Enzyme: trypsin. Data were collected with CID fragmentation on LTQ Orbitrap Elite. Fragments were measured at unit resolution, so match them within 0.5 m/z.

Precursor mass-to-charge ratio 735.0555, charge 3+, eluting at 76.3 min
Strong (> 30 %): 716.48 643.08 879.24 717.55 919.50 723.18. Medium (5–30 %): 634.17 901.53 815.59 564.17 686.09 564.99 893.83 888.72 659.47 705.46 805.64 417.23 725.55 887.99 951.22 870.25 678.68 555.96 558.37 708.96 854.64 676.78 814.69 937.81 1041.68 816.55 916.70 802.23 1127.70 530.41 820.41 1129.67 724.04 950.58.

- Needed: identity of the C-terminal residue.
  Arginine, R.

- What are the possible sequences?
  ESIVFEDVPIGTTVGELIER - almost certain, 99%

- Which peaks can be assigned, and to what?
  716.48 -> y6, 643.08 -> y12(2+), 879.24 -> y16-18(2+), 717.55 -> y6 13C, 919.50 -> b8, 901.53 -> b8-18, 815.59 -> y7, 686.09 -> b13-18(2+), 659.47 -> y5, 705.46 -> b6, 805.64 -> y15-18(2+), 417.23 -> y3, 887.99 -> y16(2+), 558.37 -> b5-18, 814.69 -> y15(2+), 937.81 -> y17(2+), 816.55 -> y7 13C, 916.70 -> y8, 530.41 -> y4, 820.41 -> b7, 1129.67 -> b10, 950.58 -> b18(2+)

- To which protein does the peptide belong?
  Electron transfer protein (prdC, A0AAX3H034), residues 251 to 270.

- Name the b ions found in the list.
  b6, b7, b8, b10 and b18.

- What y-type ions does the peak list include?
  y3, y4, y5, y6, y7, y8, y12, y15, y16 and y17.